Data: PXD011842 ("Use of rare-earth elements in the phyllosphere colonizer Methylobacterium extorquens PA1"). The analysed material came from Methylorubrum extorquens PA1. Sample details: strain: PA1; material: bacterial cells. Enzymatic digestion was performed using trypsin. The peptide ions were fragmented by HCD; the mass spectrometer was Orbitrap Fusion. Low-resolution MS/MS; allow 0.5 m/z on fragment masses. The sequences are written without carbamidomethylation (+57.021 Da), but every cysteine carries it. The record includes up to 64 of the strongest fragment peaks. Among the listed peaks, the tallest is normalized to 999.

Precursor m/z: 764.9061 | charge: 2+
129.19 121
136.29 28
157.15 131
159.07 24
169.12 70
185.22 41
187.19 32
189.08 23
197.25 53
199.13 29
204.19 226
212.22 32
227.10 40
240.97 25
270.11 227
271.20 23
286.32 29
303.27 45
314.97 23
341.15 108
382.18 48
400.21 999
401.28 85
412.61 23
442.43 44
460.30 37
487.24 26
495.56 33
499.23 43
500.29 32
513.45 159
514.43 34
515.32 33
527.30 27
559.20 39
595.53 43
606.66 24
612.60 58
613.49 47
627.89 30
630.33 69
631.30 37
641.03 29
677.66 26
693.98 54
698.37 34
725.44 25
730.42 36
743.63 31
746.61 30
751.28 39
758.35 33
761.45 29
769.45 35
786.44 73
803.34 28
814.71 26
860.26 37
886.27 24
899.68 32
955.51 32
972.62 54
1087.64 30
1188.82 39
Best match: (+43.01)-LLATDNDMVIPVGK (high, 90%)
Mods: carbamylation on the N-terminus
Elemental formula: C66H113N17O22S
Calculated monoisotopic mass: 1527.7967 Da
Mass error: +0.6 ppm
Organism: Methylorubrum extorquens
Order taken from the database: N6-D7, G13-K14
Marked peaks: 129.19 -> a1 or y1-18, 157.15 -> b1, 187.19 -> y2-17, 204.19 -> y2, 270.11 -> b2, 286.32 -> y3-17, 303.27 -> y3, 341.15 -> b3, 400.21 -> y4, 401.28 -> y4 13C, 442.43 -> b4, 513.45 -> y5, 514.43 -> y5 13C, 612.60 -> y6, 743.63 -> y7, 769.45 -> b7-17, 786.44 -> b7, 955.51 -> y9-17, 972.62 -> y9, 1087.64 -> y10